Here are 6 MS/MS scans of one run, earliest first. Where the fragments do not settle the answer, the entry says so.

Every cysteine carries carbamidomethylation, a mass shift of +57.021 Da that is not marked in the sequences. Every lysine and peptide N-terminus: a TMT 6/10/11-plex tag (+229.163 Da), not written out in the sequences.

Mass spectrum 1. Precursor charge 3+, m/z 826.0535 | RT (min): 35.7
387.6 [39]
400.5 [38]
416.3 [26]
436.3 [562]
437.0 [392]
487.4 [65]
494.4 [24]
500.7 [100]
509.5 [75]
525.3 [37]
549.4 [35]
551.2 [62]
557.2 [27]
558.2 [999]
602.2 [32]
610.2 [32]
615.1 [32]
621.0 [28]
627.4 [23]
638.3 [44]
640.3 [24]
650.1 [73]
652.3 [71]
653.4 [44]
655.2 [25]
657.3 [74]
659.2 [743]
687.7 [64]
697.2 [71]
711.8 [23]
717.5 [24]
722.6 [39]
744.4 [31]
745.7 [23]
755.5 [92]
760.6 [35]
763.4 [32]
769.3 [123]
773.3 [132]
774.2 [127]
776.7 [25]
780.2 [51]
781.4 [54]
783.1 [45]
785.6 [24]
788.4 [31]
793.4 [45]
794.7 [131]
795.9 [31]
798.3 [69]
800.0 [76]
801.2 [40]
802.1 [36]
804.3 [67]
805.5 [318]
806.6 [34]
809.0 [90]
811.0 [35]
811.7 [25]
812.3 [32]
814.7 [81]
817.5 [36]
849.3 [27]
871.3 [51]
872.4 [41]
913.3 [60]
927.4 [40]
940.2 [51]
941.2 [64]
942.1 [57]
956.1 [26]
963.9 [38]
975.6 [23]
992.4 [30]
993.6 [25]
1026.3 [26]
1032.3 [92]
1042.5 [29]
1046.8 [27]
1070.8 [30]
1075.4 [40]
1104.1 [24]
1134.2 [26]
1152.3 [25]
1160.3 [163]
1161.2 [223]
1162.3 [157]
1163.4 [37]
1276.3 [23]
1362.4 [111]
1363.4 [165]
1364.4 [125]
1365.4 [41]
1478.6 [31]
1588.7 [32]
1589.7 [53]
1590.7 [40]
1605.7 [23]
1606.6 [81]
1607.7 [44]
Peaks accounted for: 436.3 b6++, 494.4 y4, 500.7 b7++, 551.2 y5, 558.2 b8++, 652.3 y6, 659.2 b10++, 769.3 b12++, 780.2 y7, 794.7 y14-H2O++ or y14-NH3++, 1160.3 y10, 1362.4 y12, 1605.7 y14
Proposed sequence: RGVITDQN(deam)SDGYCQTGTMSR
Confidence: 0.75
Also possible: RGVITDQ(deam)NSDGYCQTGTMSR (0.20)
Positional isomers that this scan does not fully resolve.

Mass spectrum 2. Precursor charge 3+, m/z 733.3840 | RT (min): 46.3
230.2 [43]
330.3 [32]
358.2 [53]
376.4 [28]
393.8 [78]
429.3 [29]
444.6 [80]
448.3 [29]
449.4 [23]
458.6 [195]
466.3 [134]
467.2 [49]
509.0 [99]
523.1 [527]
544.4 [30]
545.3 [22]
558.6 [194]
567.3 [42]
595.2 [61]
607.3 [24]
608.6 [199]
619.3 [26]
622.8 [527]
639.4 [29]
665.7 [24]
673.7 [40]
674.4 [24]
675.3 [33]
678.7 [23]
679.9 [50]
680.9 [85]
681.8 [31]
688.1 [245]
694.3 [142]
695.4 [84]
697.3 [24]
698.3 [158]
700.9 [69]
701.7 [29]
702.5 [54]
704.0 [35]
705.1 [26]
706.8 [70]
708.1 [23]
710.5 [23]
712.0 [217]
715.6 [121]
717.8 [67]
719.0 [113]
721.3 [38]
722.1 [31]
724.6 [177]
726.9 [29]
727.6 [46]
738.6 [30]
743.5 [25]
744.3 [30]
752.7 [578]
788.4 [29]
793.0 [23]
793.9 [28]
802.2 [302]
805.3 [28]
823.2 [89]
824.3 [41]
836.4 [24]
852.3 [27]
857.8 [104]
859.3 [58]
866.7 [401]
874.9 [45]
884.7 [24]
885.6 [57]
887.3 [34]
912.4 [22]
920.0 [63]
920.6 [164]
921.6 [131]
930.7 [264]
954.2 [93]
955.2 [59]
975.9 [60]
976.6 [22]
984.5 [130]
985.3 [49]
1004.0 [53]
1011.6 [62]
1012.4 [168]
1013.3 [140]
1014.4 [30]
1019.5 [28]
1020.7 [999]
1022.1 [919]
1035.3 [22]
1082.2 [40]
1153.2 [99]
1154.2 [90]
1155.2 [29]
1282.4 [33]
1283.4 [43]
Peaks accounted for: 330.3 a1, 358.2 b1, 429.3 b2, 458.6 b4++, 466.3 y3, 467.2 y3 isotope, 523.1 b5++, 558.6 b6++, 595.2 y4, 622.8 b7++, 688.1 b8++, 694.3 y5, 695.4 y5 isotope, 752.7 b9++, 802.2 b10++, 823.2 y6, 824.3 y6 isotope, 857.8 b11-H2O++ or b11-NH3++, 866.7 b11++, 920.6 y13++, 930.7 b12++, 954.2 y7, 955.2 y7 isotope, 1012.4 b13++
Proposed sequence: QAKEEAQMEVEQYR as its M+1 isotope
Confidence: 0.98
Modified residues: only the fixed ones
Bonds covered: 12 of 13

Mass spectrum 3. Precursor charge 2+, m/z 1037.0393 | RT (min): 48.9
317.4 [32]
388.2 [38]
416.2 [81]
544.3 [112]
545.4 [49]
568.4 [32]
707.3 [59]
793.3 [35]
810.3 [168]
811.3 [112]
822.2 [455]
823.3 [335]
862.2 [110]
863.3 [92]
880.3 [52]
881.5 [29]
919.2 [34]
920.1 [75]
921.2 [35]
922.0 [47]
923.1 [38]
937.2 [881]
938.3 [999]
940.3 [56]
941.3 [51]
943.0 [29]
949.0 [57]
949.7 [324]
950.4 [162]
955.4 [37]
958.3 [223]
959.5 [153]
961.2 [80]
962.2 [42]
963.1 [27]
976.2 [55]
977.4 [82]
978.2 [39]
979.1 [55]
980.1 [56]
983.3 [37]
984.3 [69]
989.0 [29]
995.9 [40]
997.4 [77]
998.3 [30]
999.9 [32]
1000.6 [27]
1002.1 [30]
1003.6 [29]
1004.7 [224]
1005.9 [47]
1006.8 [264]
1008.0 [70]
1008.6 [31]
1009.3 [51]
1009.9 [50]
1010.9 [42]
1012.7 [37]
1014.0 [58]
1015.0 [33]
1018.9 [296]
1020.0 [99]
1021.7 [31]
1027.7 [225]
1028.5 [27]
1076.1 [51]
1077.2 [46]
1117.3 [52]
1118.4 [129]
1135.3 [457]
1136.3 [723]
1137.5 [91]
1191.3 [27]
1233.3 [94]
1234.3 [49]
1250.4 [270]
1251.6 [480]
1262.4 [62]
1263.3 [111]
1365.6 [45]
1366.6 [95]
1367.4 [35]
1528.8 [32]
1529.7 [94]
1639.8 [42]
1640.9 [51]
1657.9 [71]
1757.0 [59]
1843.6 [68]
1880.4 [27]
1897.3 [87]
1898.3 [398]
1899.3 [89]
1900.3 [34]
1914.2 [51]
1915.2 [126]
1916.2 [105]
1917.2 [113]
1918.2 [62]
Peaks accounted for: 388.2 a2, 416.2 b2, 544.3 b3, 545.4 b3 isotope, 707.3 b4, 793.3 y4-NH3, 810.3 y4, 811.3 y4 isotope, 822.2 b5, 919.2 b6-H2O, 920.1 b6-NH3, 921.2 b6-NH3 isotope, 937.2 b6, 949.7 b12++, 1118.4 y7-NH3, 1135.3 y7, 1233.3 y8-NH3, 1234.3 y8-NH3 isotope, 1250.4 y8, 1262.4 b9, 1365.6 y9
Proposed sequence: SVQYDDVPEYKDR as its M+1 isotope
Confidence: 0.98
Modified residues: only the fixed ones
Bonds covered: 7 of 12

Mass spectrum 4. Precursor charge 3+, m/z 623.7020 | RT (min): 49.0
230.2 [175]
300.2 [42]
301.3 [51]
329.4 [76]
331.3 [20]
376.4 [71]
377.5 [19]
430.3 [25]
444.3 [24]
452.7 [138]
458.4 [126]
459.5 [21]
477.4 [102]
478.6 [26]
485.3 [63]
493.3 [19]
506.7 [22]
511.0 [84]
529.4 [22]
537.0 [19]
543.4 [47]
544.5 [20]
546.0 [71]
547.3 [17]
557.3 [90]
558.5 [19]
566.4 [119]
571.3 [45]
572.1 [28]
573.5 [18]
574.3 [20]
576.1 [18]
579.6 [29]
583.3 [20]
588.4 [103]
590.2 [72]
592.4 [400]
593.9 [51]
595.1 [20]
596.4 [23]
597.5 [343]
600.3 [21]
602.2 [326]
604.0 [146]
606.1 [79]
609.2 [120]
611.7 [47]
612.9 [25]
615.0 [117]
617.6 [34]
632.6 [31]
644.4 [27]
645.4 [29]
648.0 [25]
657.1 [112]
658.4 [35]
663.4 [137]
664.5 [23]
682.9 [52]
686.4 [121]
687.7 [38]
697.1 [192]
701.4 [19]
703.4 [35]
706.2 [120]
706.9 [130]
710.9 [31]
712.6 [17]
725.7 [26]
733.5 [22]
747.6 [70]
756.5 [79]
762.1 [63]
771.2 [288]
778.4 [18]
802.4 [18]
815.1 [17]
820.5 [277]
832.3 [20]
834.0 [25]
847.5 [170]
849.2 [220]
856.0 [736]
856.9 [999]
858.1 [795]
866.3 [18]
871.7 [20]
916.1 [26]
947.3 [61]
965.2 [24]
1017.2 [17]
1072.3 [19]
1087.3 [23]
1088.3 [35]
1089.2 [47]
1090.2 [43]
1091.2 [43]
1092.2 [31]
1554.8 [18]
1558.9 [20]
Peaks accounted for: 301.3 a1, 329.4 b1, 376.4 y1, 377.5 y1 isotope, 430.3 a2, 458.4 b2, 459.5 b2 isotope, 477.4 y2, 478.6 y2 isotope, 511.0 y5++, 529.4 a3, 557.3 b3, 558.5 b3 isotope, 588.4 y3-H2O, 592.4 y6++, 604.0 b6++, 632.6 b7++, 645.4 y4-H2O, 657.1 y7++, 663.4 y4, 664.5 y4 isotope, 686.4 b4, 697.1 b8++, 706.9 y8++, 747.6 b9++, 771.2 y9++
Proposed sequence: VQ(deam)VEYKGETK
Confidence: 0.99
Modified residues: deamidation on Q2
Bonds covered: 9 of 9

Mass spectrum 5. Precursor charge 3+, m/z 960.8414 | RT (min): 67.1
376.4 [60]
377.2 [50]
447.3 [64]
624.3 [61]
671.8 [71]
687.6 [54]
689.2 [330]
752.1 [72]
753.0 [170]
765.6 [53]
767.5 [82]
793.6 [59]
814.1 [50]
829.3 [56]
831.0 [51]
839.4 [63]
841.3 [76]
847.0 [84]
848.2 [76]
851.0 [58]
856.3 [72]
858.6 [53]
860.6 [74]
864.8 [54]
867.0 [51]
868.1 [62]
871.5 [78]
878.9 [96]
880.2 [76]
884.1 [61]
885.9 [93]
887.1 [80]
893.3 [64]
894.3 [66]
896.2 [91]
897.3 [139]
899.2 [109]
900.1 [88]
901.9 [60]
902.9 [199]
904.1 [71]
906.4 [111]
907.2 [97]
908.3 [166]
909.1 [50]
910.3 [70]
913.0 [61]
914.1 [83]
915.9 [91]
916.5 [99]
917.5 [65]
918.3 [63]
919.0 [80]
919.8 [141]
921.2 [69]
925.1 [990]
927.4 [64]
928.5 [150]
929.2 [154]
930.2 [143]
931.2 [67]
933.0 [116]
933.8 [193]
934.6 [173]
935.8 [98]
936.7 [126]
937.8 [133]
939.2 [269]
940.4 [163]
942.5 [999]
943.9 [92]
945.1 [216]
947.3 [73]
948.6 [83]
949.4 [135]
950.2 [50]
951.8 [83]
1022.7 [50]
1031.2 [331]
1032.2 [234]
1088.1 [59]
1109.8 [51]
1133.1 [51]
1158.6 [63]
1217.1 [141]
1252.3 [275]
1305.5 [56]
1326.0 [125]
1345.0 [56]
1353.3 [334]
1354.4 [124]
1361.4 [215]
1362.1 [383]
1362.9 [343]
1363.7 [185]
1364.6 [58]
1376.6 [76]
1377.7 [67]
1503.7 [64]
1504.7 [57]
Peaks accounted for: 376.4 y4, 447.3 y5, 624.3 y10++, 689.2 y11++, 916.5 b6, 917.5 b6 isotope, 925.1 y13++, 1031.2 b7, 1032.2 b7 isotope, 1217.1 b15++, 1252.3 y19++, 1353.3 b19++, 1376.6 y11, 1377.7 y11 isotope, 1503.7 b9, 1504.7 b9 isotope
Proposed sequence: FSTYTSDKDENKLSEASGGR as its M+1 isotope
Confidence: 0.70

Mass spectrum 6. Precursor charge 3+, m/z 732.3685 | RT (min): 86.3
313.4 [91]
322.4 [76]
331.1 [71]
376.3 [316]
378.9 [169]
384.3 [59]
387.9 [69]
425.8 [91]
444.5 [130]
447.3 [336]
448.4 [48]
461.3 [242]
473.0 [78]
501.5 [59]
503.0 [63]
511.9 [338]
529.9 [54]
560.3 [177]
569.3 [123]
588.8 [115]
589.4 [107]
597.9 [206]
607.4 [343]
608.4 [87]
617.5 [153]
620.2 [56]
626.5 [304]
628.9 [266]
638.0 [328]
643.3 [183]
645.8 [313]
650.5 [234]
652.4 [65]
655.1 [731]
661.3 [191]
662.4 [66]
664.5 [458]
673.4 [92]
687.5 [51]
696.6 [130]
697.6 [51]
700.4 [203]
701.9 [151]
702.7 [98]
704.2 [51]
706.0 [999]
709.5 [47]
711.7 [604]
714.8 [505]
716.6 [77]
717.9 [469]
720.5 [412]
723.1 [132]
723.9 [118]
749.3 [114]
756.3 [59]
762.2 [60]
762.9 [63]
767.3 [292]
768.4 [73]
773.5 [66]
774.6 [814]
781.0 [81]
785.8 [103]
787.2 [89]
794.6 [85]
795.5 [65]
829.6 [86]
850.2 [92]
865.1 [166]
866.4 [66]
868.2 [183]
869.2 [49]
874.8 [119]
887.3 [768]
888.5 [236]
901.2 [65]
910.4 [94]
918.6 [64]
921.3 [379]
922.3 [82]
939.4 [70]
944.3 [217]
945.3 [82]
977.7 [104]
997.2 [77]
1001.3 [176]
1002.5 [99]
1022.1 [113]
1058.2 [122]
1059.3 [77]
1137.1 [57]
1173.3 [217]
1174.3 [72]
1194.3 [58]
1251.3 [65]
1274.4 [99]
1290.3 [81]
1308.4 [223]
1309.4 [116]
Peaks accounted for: 376.3 y1, 384.3 y4++, 447.3 y2, 448.4 y2 isotope, 501.5 b8++, 511.9 y7++, 529.9 b9++, 560.3 b3, 569.3 y8++, 597.9 y9++, 607.4 y3, 608.4 y3 isotope, 626.5 y10++, 628.9 b11++, 643.3 b4-H2O, 655.1 y11++, 661.3 b4, 662.4 b4 isotope, 664.5 b12++, 706.0 b13-H2O++, 711.7 y12++, 714.8 b13++, 749.3 y4-H2O, 767.3 y4, 768.4 y4 isotope, 774.6 b5, 874.8 b15++ or y15++, 887.3 b6, 888.5 b6 isotope, 910.4 b16++, 939.4 y6
Proposed sequence: GCITIIGGGDT(-h2o)ATCCAK
Confidence: 0.60
Also possible: GCITIIGGGDTAT(-h2o)CCAK (0.25)
Positional isomers that this scan does not fully resolve.

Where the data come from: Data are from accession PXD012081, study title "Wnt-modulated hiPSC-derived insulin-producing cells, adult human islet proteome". The sample material stems from Homo sapiens. The study tests whether modulating Wnt signalling (WNT3A, WNT4, WNT5A, WNT5B, WNT5A plus WNT5B, or the tankyrase inhibitor G007-LK) helps hiPSC-derived stage 7 insulin-producing cells mature toward adult human islets. Cells from three hiPSC lines at stages S6, S7 day 7, S7 day 14 and Wnt-modulated S7 cells, together with pooled adult human islets, were compared by TMT 11-plex global proteomics. Each LC-MS run is one basic-pH fraction of a multiplexed pool, so each run holds all conditions. Sample conditions: run type: fraction series; material: hiPSC-derived pancreatic endocrine cells and adult pancreatic islets (mixed in TMT pool); extract: basic pH reversed-phase peptide fraction. Protease for the digest: trypsin. How were the spectra acquired? On Orbitrap Fusion, using CID. Fragment m/z values are accurate only to about 0.5.